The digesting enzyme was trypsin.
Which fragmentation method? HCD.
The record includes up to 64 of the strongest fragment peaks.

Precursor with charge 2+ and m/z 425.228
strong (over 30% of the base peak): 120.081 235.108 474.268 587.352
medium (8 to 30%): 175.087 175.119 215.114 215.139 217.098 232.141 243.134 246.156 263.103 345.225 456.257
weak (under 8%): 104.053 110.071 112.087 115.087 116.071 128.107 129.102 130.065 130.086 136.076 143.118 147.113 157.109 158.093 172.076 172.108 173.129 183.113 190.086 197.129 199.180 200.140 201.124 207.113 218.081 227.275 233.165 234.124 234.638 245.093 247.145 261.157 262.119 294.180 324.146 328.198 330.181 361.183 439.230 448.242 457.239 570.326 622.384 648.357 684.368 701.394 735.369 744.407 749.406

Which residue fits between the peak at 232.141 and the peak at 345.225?
A difference of 113.084 is observed; it matches leucine or isoleucine (L/I), residue mass 113.084.

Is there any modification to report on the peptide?
No, none.

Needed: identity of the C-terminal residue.
Arginine [R].

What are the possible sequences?
DFIEIGR
Match probability: 0.99
Alternative assignments: n/a

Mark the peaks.
y1 175.12
y2 232.14
y3 345.23
y4 474.27
y5 587.35
y5²⁺ 294.18
b2 263.10
y1-H2O 157.11
y1-NH3 158.09
y2-NH3 215.11
y3-NH3 328.20
y4-H2O 456.26
y4-NH3 457.24
y5-NH3 570.33
b2-H2O 245.09
a2 235.11
internal IE-CO 215.14
internal IE 243.13
immonium R-NH3 112.09
immonium F 120.08